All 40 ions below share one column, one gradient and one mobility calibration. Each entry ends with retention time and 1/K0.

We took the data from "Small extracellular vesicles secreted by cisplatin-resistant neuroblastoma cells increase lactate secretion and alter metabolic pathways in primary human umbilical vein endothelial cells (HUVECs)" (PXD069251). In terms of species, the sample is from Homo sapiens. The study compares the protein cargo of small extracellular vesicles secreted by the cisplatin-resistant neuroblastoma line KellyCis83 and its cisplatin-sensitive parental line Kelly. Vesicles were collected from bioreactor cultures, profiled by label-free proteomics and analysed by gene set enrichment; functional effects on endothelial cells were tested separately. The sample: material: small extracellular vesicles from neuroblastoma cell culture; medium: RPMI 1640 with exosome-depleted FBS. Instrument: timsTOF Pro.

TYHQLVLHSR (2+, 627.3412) RT 11.0 min; 1/K0 = 0.947
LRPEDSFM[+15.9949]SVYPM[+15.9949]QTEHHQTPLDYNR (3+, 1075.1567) RT 27.0 min; 1/K0 = 1.024
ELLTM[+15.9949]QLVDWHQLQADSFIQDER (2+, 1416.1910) RT 49.2 min; 1/K0 = 1.339
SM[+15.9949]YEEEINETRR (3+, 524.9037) RT 13.6 min; 1/K0 = 0.792
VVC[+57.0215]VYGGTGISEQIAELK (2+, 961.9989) RT 39.9 min; 1/K0 = 1.253
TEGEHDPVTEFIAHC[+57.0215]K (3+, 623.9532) RT 27.6 min; 1/K0 = 0.864
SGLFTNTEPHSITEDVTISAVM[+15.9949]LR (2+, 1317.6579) RT 43.2 min; 1/K0 = 1.300
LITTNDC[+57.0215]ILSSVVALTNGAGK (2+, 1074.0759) RT 51.9 min; 1/K0 = 1.215
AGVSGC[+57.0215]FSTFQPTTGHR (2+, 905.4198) RT 24.0 min; 1/K0 = 1.091
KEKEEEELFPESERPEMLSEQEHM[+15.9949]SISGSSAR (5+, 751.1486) RT 26.0 min; 1/K0 = 0.978
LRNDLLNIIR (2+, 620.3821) RT 34.9 min; 1/K0 = 0.938
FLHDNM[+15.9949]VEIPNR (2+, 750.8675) RT 21.9 min; 1/K0 = 0.997
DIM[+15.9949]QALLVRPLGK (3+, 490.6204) RT 34.4 min; 1/K0 = 0.808
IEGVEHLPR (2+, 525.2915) RT 16.5 min; 1/K0 = 0.848
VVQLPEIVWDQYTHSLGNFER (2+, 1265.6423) RT 52.7 min; 1/K0 = 1.361
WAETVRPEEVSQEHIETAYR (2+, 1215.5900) RT 26.0 min; 1/K0 = 1.239
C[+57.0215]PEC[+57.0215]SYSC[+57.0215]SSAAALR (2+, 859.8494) RT 18.7 min; 1/K0 = 1.038
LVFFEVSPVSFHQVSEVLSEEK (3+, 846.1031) RT 53.7 min; 1/K0 = 0.955
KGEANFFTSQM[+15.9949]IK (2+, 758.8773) RT 22.9 min; 1/K0 = 1.025
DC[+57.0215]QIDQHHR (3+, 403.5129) RT 8.8 min; 1/K0 = 0.676
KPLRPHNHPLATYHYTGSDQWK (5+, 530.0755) RT 14.3 min; 1/K0 = 0.861
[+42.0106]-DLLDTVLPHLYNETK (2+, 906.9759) RT 51.6 min; 1/K0 = 1.133
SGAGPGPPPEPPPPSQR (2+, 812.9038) RT 16.2 min; 1/K0 = 1.003
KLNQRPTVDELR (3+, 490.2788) RT 13.1 min; 1/K0 = 0.778
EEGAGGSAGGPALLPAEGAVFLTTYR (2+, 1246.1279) RT 51.2 min; 1/K0 = 1.273
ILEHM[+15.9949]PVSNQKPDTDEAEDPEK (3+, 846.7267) RT 14.8 min; 1/K0 = 0.937
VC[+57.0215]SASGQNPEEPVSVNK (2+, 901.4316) RT 15.7 min; 1/K0 = 1.050
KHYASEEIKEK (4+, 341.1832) RT 8.8 min; 1/K0 = 0.698
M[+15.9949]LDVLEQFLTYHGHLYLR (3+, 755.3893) RT 49.7 min; 1/K0 = 0.941
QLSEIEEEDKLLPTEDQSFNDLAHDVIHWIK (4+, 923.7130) RT 53.9 min; 1/K0 = 1.088
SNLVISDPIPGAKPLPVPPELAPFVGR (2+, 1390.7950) RT 53.9 min; 1/K0 = 1.357
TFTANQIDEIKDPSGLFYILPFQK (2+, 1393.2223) RT 54.4 min; 1/K0 = 1.357
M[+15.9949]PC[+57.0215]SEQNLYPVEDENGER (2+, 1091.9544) RT 23.0 min; 1/K0 = 1.142
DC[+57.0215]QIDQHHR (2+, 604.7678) RT 8.8 min; 1/K0 = 0.862
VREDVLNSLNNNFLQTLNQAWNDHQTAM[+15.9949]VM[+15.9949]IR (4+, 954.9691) RT 52.0 min; 1/K0 = 0.994
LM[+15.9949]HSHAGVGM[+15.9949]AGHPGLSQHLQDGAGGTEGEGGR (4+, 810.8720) RT 12.5 min; 1/K0 = 0.968
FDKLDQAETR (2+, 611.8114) RT 12.3 min; 1/K0 = 0.917
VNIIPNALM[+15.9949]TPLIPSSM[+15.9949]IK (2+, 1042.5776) RT 48.8 min; 1/K0 = 1.193
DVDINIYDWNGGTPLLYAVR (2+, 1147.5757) RT 56.8 min; 1/K0 = 1.234
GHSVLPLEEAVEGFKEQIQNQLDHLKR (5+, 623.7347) RT 53.5 min; 1/K0 = 0.856